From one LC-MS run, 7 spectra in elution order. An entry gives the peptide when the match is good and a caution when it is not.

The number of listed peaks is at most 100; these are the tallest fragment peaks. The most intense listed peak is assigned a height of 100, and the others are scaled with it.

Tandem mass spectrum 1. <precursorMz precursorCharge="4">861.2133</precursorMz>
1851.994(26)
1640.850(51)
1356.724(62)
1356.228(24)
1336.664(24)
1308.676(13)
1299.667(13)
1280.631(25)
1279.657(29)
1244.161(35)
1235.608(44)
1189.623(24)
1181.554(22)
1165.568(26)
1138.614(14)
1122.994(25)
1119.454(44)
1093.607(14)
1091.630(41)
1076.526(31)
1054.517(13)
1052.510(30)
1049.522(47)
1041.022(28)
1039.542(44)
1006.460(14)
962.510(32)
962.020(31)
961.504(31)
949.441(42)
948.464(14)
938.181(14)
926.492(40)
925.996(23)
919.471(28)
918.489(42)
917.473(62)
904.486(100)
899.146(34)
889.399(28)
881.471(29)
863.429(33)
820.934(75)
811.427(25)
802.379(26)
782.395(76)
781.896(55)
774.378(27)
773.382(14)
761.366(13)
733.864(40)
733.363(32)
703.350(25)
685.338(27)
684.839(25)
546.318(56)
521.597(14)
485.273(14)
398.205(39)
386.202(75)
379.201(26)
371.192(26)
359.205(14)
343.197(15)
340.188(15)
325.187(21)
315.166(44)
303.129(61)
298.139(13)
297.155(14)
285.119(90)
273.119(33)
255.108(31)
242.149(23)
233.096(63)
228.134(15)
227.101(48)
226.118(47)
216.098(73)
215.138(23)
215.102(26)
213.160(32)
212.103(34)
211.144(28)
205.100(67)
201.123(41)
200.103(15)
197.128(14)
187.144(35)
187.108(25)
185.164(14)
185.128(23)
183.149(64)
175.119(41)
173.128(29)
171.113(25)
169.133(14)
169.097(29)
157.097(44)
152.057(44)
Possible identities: unidentified

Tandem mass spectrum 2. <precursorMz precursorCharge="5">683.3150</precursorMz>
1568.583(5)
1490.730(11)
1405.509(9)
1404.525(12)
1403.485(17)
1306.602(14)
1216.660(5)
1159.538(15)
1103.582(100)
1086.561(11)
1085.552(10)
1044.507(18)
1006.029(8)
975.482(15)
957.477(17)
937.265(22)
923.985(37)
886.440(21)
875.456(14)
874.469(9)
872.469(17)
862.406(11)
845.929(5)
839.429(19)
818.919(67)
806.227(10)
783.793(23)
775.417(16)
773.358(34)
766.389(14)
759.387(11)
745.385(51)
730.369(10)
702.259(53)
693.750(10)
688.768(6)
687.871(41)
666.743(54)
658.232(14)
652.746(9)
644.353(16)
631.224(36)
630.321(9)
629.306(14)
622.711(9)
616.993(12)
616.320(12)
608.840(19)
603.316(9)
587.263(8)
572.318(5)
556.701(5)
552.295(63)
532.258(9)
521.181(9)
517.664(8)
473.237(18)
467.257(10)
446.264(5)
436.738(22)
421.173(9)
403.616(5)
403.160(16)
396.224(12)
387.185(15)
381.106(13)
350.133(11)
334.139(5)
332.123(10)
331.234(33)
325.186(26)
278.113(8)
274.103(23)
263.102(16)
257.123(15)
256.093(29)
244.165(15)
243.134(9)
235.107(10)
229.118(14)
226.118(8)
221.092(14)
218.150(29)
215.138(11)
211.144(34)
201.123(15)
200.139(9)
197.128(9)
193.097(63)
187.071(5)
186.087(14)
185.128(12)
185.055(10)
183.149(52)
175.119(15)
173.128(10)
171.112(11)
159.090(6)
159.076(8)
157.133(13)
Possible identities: not identified

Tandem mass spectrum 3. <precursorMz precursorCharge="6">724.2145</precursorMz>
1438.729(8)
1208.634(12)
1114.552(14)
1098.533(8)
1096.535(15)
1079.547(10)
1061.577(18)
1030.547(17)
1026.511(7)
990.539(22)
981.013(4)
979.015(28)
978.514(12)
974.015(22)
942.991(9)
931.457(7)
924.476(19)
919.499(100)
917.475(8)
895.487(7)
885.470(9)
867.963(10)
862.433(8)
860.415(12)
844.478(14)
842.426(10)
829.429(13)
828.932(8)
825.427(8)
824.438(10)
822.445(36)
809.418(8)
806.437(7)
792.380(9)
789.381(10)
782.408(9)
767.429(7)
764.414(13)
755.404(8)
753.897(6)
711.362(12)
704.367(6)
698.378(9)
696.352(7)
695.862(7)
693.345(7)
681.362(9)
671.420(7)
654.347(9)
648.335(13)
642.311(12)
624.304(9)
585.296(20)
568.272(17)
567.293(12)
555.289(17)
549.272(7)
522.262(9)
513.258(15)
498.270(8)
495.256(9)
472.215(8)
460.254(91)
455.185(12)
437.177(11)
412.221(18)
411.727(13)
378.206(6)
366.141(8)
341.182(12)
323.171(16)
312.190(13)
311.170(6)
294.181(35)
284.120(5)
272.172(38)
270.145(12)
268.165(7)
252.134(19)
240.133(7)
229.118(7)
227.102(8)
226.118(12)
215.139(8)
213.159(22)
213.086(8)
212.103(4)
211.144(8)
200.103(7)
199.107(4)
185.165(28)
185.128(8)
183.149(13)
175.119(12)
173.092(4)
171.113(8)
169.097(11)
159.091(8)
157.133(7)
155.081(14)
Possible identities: no peptide assigned

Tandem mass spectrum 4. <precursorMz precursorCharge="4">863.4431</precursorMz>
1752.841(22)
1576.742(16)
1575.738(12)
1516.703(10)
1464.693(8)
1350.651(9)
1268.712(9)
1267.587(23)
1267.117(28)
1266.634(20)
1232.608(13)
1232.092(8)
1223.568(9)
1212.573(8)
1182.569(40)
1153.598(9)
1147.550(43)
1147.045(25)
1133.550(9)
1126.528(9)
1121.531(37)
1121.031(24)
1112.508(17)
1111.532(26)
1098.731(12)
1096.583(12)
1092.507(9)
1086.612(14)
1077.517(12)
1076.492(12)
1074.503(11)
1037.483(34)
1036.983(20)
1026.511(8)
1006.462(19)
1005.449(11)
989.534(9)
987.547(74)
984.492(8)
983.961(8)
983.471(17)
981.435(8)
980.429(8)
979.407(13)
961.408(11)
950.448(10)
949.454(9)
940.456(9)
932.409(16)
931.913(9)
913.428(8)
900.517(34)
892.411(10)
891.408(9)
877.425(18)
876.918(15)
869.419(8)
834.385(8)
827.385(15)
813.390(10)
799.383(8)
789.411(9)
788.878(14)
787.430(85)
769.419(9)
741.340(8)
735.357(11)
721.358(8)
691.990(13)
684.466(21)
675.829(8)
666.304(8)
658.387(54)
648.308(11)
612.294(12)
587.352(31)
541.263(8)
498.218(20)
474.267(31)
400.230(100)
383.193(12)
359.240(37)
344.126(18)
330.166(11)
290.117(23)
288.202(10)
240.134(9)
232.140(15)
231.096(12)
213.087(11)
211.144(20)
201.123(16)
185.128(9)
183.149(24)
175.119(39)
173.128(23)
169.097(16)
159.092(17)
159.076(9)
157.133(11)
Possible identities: not identified
Seems to contain ions of: TGMLDADGNVRDLSAHVPDLSGAAVSIEALDALR (4+), giving b2 159.08, y1 175.12, y2 288.20, b3 290.12, y3 359.24, y4 474.27, y5 587.35, y6 658.39, y7 787.43, y8 900.52, y9 987.55, y10 1086.61, b15 1516.70, b17 1752.84

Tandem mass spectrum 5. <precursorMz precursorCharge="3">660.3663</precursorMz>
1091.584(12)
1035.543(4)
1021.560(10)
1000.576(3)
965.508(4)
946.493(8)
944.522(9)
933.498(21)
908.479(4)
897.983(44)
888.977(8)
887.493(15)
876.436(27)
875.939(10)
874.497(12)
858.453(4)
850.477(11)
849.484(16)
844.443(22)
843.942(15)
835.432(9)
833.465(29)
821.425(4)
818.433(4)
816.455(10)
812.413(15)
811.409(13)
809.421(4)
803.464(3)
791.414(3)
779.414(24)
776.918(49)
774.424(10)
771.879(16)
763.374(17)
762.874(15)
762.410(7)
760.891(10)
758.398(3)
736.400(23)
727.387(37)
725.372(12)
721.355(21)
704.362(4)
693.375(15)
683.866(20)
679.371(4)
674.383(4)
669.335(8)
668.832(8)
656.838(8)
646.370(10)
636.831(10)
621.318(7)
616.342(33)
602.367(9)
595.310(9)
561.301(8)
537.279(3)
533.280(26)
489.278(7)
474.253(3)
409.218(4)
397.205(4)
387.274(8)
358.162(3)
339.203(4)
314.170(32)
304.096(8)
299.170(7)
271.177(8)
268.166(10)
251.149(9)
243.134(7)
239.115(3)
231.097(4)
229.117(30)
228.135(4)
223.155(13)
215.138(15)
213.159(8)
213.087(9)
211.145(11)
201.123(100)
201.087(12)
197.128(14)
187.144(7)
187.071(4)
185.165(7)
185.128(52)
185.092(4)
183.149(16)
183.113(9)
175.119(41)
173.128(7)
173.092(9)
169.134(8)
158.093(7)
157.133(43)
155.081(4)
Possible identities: no confident match

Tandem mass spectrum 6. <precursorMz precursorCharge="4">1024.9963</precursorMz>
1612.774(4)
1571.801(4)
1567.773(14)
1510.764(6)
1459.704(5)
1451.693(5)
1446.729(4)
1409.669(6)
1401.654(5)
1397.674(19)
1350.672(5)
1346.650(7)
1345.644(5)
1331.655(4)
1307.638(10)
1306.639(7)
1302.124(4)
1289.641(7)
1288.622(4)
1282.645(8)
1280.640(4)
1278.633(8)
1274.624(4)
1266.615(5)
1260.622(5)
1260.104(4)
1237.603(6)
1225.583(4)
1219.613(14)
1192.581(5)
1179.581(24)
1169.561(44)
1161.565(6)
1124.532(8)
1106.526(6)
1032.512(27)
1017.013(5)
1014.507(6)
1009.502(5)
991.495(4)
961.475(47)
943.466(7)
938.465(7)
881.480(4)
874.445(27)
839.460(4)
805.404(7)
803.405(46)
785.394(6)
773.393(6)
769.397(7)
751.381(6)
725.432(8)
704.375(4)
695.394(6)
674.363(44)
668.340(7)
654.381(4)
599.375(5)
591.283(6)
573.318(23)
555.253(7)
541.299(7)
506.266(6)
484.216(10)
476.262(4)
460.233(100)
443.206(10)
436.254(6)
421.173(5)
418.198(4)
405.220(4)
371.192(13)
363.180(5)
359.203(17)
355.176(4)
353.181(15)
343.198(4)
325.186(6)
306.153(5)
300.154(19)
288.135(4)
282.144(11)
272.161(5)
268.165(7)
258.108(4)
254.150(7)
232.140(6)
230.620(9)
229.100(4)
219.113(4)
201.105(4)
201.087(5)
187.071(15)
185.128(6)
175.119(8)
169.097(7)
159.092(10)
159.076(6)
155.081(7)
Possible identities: unassigned

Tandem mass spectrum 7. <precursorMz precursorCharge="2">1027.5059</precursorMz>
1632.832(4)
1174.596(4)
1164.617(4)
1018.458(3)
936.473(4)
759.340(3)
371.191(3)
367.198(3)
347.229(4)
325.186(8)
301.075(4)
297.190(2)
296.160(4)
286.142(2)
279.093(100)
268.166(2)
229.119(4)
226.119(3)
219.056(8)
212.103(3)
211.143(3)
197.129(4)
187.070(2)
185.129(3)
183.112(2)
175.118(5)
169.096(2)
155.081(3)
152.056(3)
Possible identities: no reliable match

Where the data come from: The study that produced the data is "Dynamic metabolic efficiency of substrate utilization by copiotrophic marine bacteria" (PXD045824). Organisms in this study: Alteromonas macleodii and Ruegeria pomeroyi DSS-3. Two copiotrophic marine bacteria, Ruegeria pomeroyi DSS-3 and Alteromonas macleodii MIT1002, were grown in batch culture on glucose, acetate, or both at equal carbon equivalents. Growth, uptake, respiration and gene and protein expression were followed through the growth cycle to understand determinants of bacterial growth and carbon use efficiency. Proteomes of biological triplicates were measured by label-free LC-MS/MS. The sample: strain: DSS-3; material: cells; medium: glucose + acetate. Protease: trypsin. Acquired on Orbitrap Fusion.